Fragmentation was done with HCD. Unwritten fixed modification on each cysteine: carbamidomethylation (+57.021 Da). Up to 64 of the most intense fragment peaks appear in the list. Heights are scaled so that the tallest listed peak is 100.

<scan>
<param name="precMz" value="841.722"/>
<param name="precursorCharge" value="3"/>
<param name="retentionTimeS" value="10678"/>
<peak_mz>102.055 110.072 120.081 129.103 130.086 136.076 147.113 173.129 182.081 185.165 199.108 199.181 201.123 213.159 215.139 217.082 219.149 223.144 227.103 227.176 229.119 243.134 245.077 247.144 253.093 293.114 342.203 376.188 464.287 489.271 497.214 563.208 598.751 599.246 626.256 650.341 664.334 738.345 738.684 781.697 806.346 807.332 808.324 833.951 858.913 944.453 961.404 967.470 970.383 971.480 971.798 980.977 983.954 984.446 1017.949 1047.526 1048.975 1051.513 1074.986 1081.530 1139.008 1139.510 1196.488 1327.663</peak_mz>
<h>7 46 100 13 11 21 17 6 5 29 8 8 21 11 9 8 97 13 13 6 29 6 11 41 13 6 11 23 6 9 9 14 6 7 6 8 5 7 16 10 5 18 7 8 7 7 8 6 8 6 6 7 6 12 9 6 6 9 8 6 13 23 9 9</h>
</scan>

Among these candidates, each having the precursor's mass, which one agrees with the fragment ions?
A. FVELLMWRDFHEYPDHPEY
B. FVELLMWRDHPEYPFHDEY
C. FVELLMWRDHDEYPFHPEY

FVELLMWRDHPEYPFHDEY, choice B. The number of matched b and y ions is 7 for A, 15 for B and 11 for C.

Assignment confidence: confident
Assigned peaks:
| m/z | ion |
|---|---|
| 102.055 | imm E |
| 110.072 | imm H |
| 120.081 | imm F |
| 136.076 | imm Y |
| 182.081 | y1 |
| 199.108 | PE-CO internal |
| 199.181 | LL-CO internal |
| 201.123 | VE-CO internal |
| 215.139 | EL-CO internal |
| 217.082 | DE-CO internal |
| 219.149 | a2 |
| 227.103 | PE internal |
| 227.176 | LL internal |
| 229.119 | VE internal |
| 243.134 | EL internal |
| 245.077 | DE internal |
| 247.144 | b2 |
| 253.093 | DH internal |
| 293.114 | y2-H2O |
| 342.203 | VEL internal |
| 376.188 | b3 |
| 489.271 | b4 |
| 497.214 | PFHD internal |
| 563.208 | y4 |
| 598.751 | y9²⁺ |
| 626.256 | PFHDE internal |
| 664.334 | b10²⁺ |
| 807.332 | y6 |
| 858.913 | b13²⁺ |
| 961.404 | y14²⁺ |
| 980.977 | b15²⁺ |
| 1017.949 | y15²⁺ |
| 1139.008 | y17²⁺ |
| 1139.510 | y17²⁺ M+1 |
| 1196.488 | y9 |
| 1327.663 | b10 |